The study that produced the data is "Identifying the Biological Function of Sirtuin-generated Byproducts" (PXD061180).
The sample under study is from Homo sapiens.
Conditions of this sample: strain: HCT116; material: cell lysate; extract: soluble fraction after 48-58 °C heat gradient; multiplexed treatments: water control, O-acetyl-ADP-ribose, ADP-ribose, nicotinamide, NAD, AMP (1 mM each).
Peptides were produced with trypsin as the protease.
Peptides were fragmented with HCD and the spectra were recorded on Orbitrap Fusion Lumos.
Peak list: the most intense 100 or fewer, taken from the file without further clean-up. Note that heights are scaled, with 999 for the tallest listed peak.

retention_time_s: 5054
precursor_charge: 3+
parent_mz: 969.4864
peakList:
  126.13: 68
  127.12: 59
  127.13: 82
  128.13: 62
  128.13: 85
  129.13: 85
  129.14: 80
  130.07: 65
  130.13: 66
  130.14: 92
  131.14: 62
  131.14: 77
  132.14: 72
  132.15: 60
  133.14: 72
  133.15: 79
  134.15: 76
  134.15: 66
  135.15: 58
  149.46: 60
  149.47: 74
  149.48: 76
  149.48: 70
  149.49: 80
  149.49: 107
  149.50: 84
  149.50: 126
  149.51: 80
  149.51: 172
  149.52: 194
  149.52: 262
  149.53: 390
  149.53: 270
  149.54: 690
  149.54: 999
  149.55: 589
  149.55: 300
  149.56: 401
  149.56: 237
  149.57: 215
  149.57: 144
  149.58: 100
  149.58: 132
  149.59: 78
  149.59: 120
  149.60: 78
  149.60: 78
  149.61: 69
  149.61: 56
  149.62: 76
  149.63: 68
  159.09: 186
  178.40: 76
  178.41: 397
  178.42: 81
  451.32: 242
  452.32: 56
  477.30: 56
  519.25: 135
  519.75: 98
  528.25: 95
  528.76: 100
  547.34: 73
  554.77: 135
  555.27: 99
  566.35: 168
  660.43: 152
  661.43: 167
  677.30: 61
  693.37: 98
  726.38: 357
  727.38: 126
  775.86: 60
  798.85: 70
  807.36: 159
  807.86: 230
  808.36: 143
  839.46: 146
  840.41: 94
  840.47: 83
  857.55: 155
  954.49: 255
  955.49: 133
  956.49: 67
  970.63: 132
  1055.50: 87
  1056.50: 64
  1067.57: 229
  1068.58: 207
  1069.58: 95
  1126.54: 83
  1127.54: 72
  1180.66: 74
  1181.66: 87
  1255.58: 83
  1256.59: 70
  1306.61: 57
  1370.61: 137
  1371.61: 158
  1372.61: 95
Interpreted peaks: 451.32 = y(1) +K[TMTpro], 566.35 = y(2) +D, 726.38 = y(3) +C[Carbamidomethyl], 839.46 = y(4) +I, 954.49 = y(5) +D, 1067.57 = y(6) +L, 1180.66 = y(7) +I, 477.30 = b(2) +[TMTpro]-AT, 693.37 = b(4) +SE, 840.41 = b(5) +M[Oxidation], 1055.50 = b(7) +NT, 1126.54 = b(8) +A, 1255.58 = b(9) +E, 1370.61 = b(10) +D, 1306.61 = b(10)-64, 159.09 = imm W, 126.13 = reporter ion, 127.12 = reporter ion, 127.13 = reporter ion, 128.13 = reporter ion, 128.13 = reporter ion, 129.13 = reporter ion, 129.14 = reporter ion, 130.13 = reporter ion, 130.14 = reporter ion, 131.14 = reporter ion, 131.14 = reporter ion, 132.14 = reporter ion, 132.15 = reporter ion, 133.14 = reporter ion, 133.15 = reporter ion, 134.15 = reporter ion, 134.15 = reporter ion, 135.15 = reporter ion, 452.32 = y(1) iso1, 727.38 = y(3) iso1, 840.47 = y(4) iso1, 955.49 = y(5) iso1, 956.49 = y(5) iso2, 1056.50 = b(7) iso1, 1068.58 = y(6) iso1, 1069.58 = y(6) iso2, 1127.54 = b(8) iso1, 1181.66 = y(7) iso1, 1256.59 = b(9) iso1, 1371.61 = b(10) iso1, 1372.61 = b(10) iso2
Putative IDs:
- [TMTpro]-ATSEM[Oxidation]NTAEDWGLILDIC[Carbamidomethyl]DK[TMTpro], very strong
Modifications: a TMTpro tag on the N-terminus, oxidation on M5, carbamidomethylation on C18 and a TMTpro tag on K20; Molecular formula: C112[13C]14H202N26[15N]4O43S2; Calculated monoisotopic mass: 2905.4335 Da; Precursor mass error: +1.3 ppm; Intensity explained: 35%; Backbone bonds with an ion: 14 of 19; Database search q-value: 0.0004; Protein's organism: Homo sapiens; Precursor neutral mass: 2905.437 Da